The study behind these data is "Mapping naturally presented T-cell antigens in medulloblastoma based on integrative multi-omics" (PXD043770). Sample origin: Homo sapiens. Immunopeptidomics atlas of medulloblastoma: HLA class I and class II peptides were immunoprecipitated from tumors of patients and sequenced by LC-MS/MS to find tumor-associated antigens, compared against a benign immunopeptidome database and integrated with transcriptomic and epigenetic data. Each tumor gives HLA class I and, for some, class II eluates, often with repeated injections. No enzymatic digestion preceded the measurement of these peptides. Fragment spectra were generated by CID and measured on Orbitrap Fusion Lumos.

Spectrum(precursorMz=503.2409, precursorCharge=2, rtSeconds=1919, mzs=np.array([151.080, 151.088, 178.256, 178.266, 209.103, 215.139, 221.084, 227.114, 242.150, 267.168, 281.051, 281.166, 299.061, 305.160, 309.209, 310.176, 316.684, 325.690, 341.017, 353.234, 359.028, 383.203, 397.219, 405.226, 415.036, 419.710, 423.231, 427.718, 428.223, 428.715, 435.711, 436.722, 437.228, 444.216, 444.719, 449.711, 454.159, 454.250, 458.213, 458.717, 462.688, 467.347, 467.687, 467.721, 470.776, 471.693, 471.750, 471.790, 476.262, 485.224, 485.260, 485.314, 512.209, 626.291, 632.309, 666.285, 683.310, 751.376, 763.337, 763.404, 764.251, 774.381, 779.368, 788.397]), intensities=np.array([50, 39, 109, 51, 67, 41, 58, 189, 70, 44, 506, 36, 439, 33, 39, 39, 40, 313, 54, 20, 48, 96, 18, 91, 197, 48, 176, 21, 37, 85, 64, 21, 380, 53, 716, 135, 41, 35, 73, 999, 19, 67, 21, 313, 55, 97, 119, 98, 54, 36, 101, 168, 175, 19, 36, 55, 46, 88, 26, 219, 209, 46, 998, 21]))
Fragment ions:
| m/z | ion |
|---|---|
| 209.103 | y2-H2O |
| 227.114 | y2 |
| 325.690 | y6++ |
| 383.203 | y7++ |
| 397.219 | y4 |
| 405.226 | int PGLH |
| 449.711 | b8-H2O++ |
| 458.717 | b8++ |
| 512.209 | b4 |
| 666.285 | b6 |
| 751.376 | a7 |
| 779.368 | b7 |
Ranking:
1. [-17.0265]-QEDRPGLHA (confidence 99%)
Modified residues: cyclisation to pyroglutamate on the N-terminus | Chemical formula: C42H64N14O15 | Calculated monoisotopic mass: 1004.4676 Da | Precursor error: -0.3 ppm | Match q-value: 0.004 | Protein match: Lymphocyte-specific protein 1 (LSP1, P33241) | Taxon: Homo sapiens | Order not fixed by the main ion series: Q1-E2